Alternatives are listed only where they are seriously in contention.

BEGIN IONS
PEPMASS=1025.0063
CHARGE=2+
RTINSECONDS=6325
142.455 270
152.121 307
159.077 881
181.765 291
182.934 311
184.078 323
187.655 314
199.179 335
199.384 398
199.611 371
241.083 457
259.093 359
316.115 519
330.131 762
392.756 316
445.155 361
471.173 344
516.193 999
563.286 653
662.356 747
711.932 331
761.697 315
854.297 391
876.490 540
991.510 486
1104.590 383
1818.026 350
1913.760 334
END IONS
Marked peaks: 563.286 -> y4 | 662.356 -> y5 +V | 876.490 -> y7 +TI | 991.510 -> y8 +D | 1104.590 -> y9 +I | 316.115 -> b3 +DAE | 445.155 -> b4 +E | 516.193 -> b5 +A | 159.077 -> a2 | 241.083 -> internal EE-H2O | 259.093 -> internal EE | 330.131 -> internal AEE
Call: DAEEAISQTIDTIVDM[+57.0215]IK - very low, 20%; or DAEEAISQTIDTIVD[+57.0215]MIK - very low, 20%; or something unlisted - low, 60%
The peaks do not settle the modification site.
Observed mass: 2047.998 Da

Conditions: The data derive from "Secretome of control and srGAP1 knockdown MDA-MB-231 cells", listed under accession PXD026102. Sample: Homo sapiens. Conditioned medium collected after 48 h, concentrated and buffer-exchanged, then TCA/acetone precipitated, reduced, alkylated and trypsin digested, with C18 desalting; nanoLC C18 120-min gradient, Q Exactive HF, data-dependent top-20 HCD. The digesting enzyme was trypsin. Analysis was carried out on Q Exactive HF.